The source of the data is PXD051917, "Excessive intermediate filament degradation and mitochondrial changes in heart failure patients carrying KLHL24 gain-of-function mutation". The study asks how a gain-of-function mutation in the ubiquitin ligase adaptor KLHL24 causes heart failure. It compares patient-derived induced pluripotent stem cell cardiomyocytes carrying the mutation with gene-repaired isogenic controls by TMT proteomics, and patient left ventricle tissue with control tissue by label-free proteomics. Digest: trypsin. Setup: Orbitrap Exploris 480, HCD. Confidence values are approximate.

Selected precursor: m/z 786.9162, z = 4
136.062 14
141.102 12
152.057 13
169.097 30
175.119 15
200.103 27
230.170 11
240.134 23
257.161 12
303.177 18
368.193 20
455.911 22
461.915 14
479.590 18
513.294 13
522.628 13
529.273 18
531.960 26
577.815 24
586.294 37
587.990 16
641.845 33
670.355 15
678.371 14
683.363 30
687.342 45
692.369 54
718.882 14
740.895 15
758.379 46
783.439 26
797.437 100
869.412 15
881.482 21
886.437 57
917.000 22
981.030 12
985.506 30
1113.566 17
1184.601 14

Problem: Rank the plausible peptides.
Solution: (+304.21)-RAEGLGHEQTPLPAAQAQVQATGPEAGR
Conf.: 99%

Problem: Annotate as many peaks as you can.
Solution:
b12 2+	797.437
y9	886.437
b10 2+	692.369
y8	758.379
y7	687.342
y6	586.294
b9 2+	641.845
b10-H2O 2+	683.363
PA internal	169.097
y10	985.506
AQ internal	200.103
b12 3+	531.960
b8 2+	577.815
PAA internal	240.134
b15 2+	917.000
b14 2+	881.482
PAAQ internal	368.193
y5	529.273
y3	303.177
y11	1113.566
b14 3+	587.990
y9-NH3	869.412
b11 2+	740.895
y1	175.119
b10 3+	461.915
y12	1184.601
b7 2+	513.294
PA-CO internal	141.102
b16 2+	981.030

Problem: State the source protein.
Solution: Microtubule-associated protein 6 (MAP6, Q96JE9), residues 250 to 277.

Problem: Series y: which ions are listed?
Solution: y1, y3, y5, y6, y7, y8, y9, y10, y11 and y12.

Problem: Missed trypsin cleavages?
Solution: Number missed: 1, directly after R1.